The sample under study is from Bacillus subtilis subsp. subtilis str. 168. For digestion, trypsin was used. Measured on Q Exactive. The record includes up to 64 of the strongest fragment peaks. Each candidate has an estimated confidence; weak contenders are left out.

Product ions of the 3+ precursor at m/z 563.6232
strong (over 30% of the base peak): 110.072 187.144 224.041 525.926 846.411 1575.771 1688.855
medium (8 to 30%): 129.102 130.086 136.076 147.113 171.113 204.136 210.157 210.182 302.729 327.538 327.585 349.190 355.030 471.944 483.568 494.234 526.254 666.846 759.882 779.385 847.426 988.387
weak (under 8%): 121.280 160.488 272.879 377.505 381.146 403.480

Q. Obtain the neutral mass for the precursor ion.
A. Neutral mass: 1687.848 Da; formula: (m/z − 1.00728) × 3.

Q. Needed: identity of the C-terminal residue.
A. That is lysine (K).

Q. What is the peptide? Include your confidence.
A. IGADHIVHPERDMAK
Match probability: 0.99

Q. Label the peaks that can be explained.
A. 110.072 = immonium H; 129.102 = y1-H2O; 130.086 = y1-NH3; 147.113 = y1; 171.113 = b2; 349.190 = y3; 494.234 = b5; 525.926 = y14^3; 666.846 = y11^2; 759.882 = y13^2; 779.385 = y14-H2O^2; 846.411 = y7; 1575.771 = y14; 1688.855 = parent